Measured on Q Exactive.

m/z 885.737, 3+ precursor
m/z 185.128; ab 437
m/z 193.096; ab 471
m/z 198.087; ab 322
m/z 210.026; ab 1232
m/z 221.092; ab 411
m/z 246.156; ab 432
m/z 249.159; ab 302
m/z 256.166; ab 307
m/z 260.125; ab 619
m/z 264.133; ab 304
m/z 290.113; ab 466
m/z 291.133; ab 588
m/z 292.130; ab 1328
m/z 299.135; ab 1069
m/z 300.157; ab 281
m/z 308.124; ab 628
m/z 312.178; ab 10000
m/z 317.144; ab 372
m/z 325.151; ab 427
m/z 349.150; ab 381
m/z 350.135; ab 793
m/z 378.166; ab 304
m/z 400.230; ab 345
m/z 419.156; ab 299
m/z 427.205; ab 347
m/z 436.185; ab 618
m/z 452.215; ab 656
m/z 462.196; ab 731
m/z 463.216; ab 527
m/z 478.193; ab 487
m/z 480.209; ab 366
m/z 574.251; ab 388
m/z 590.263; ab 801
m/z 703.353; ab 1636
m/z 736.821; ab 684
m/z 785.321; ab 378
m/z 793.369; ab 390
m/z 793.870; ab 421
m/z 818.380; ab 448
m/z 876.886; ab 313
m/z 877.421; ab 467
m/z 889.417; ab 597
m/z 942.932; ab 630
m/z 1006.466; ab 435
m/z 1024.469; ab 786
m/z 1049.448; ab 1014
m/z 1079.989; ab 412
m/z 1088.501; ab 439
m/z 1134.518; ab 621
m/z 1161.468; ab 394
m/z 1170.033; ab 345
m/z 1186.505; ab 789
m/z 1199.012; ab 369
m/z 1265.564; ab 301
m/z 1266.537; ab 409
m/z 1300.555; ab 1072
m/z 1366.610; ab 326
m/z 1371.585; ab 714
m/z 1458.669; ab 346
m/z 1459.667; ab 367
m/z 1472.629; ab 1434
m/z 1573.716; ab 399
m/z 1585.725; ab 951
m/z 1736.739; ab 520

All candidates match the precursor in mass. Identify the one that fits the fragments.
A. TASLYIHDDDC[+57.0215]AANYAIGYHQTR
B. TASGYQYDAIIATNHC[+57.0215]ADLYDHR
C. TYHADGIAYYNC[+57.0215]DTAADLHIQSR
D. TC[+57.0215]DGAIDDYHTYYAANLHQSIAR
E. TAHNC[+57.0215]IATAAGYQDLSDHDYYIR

TASGYQYDAIIATNHC[+57.0215]ADLYDHR, listed as B. Matched fragment ions of the b and y series: 1 for A, 20 for B, 0 for C, 1 for D and 1 for E.

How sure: confident
Peaks accounted for:
| m/z | ion |
|---|---|
| 312.178 | y2 |
| 427.205 | y3 |
| 590.263 | y4 |
| 703.353 | y5 |
| 818.380 | y6 |
| 889.417 | y7 |
| 1049.448 | y8 |
| 1186.505 | y9 |
| 1300.555 | y10 |
| 1472.629 | y12 |
| 736.821 | y12++ |
| 1585.725 | y13 |
| 793.369 | y13++ |
| 942.932 | y16++ |
| 1024.469 | y17++ |
| 1088.501 | y18++ |
| 1170.033 | y19++ |
| 260.125 | b3 |
| 317.144 | b4 |
| 480.209 | b5 |
| 1079.989 | y18-NH3++ |
| 299.135 | b4-H2O |
| 462.196 | b5-H2O |
| 452.215 | a5 |
| 185.128 | int. AI |
| 193.096 | int. GY-CO |
| 221.092 | int. GY |
| 264.133 | int. YQ-CO |
| 290.113 | int. SGY-H2O |
| 292.130 | int. YQ |
| 300.157 | int. DAI |
| 308.124 | int. SGY |
| 349.150 | int. GYQ |
| 350.135 | int. YDA |
| 436.185 | int. SGYQ |
| 463.216 | int. YDAI |
| 478.193 | int. QYDA |
| 793.870 | y13++ isotope |